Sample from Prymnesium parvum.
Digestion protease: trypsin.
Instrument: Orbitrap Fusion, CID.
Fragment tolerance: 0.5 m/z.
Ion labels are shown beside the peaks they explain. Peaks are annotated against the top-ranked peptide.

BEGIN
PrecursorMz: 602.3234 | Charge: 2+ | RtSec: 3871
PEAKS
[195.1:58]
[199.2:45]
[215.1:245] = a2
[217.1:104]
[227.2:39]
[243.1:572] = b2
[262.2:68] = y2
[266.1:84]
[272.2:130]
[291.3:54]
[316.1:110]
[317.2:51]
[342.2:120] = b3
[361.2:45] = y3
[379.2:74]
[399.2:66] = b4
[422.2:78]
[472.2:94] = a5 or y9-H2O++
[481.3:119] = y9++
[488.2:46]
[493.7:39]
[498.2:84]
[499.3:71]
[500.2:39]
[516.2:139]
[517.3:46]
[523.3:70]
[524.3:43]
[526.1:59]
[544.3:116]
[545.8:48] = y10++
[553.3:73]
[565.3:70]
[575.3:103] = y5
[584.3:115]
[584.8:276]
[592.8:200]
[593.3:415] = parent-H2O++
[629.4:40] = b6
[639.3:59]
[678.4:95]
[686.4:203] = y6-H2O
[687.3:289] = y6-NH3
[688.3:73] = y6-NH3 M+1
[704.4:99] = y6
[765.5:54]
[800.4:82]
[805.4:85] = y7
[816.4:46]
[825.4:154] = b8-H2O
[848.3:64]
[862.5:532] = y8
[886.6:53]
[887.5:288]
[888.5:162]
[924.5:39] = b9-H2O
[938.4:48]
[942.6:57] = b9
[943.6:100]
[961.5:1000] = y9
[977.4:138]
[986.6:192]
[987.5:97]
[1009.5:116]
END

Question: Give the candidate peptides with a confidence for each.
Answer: LEVGTETLVDK
Confidence: 0.99
Alternatives: none in contention

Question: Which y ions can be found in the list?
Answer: y2, y3, y5, y6, y7, y8, y9 and y10.

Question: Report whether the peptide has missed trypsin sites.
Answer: No, none.

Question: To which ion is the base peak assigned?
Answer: m/z 961.5 represents y9, namely the last 9 residues (VGTETLVDK), charge 1+.

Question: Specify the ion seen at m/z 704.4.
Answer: The identity of the m/z 704.4 peak is y6: the last 6 residues (ETLVDK), charge 1+.